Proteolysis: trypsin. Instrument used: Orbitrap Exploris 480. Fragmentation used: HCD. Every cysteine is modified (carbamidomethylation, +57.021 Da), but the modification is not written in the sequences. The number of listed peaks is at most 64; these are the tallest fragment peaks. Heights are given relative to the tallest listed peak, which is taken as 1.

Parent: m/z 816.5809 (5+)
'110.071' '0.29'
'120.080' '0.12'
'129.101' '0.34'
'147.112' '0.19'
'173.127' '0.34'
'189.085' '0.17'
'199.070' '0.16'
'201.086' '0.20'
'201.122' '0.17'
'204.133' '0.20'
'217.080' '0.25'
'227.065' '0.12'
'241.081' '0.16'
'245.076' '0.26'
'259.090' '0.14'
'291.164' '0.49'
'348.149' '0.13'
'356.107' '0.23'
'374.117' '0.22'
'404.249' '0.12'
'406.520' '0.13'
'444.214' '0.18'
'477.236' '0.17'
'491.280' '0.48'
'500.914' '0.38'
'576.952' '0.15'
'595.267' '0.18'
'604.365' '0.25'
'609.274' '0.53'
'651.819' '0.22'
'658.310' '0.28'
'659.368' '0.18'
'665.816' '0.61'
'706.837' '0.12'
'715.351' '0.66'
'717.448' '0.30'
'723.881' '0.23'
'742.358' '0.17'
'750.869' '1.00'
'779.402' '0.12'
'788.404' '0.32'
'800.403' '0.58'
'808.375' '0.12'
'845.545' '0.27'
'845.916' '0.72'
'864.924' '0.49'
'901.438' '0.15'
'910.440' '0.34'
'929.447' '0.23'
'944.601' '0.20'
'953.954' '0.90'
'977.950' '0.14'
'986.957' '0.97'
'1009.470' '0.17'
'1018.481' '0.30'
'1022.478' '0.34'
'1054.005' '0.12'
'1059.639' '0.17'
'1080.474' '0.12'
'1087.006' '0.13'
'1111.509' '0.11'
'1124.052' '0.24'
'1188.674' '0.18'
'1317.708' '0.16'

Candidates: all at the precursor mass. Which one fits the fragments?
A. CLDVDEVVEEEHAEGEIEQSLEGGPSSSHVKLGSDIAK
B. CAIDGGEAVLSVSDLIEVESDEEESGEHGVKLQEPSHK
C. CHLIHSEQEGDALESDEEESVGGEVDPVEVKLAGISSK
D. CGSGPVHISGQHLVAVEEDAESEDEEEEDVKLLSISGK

Best fit: D

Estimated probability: 99%
Matched peaks:
- imm H, 110.071
- y1-18, 129.101
- y1, 147.112
- internal-IS-28, 173.127
- internal-ES-28, 189.085
- internal-ES-18, 199.070
- internal-AE, 201.086
- internal-IS, 201.122
- y2, 204.133
- internal-ES, 217.080
- internal-ED-18, 227.065
- internal-EE-18, 241.081
- internal-ED, 245.076
- internal-EE, 259.090
- y3, 291.164
- b7^2, 348.149
- internal-EED-18, 356.107
- internal-EED, 374.117
- y4, 404.249
- b12^3, 406.520
- b13^3, 444.214
- b14^3, 477.236
- y5, 491.280
- b15^3, 500.914
- b17^3, 576.952
- y6, 604.365
- b12^2, 609.274
- b19^3, 658.310
- y12^2, 659.368
- b13^2, 665.816
- b14-17^2, 706.837
- b14^2, 715.351
- y7, 717.448
- y13^2, 723.881
- b15-17^2, 742.358
- b15^2, 750.869
- y14-18^2, 779.402
- y14^2, 788.404
- b16^2, 800.403
- b8, 808.375
- y8, 845.545
- y15^2, 845.916
- b17^2, 864.924
- y16-18^2, 901.438
- y16^2, 910.440
- b18^2, 929.447
- y9, 944.601
- y17^2, 953.954
- b19-18^2, 977.950
- b19^2, 986.957
- y18-18^2, 1009.470
- y18^2, 1018.481
- b20^2, 1022.478
- y19^2, 1054.005
- y10, 1059.639
- b11, 1080.474
- b21^2, 1087.006
- y20^2, 1111.509
- y11, 1188.674
- y12, 1317.708